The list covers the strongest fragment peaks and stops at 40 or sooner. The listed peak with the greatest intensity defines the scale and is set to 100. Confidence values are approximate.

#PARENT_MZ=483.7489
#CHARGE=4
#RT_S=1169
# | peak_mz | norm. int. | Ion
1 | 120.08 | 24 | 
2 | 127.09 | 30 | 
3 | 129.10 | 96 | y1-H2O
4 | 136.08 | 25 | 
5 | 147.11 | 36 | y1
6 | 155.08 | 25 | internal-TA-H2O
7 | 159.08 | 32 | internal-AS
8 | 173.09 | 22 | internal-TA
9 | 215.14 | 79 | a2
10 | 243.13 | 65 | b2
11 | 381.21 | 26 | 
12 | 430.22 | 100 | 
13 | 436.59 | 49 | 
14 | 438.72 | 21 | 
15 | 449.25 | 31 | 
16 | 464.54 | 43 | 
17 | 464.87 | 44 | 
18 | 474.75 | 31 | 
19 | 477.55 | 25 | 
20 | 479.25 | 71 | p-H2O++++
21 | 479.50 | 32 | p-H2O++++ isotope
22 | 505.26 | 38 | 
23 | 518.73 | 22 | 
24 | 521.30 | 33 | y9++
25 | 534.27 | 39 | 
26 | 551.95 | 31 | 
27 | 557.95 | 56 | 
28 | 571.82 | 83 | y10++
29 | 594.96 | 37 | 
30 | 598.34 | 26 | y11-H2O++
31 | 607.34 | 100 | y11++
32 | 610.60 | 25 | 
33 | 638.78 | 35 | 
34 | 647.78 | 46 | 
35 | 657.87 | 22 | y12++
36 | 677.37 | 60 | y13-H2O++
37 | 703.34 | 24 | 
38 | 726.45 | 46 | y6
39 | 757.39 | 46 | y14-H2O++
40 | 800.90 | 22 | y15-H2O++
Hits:
  LEASC[Carbamidomethyl]GTATSEVPKPEKK, 90%
Precursor mass error: -0.3 ppm
Matched intensity: 53%
Backbone bonds with an ion: 7 of 17
Neutral mass: 1930.966 Da
Order not shown by the fragments: L1-E2, A3-G6, S10-V12, P13-K17

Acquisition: Recorded for this sample: run type: standard. The technique used to fragment the peptides was HCD. These are synthetic peptides, not a digest.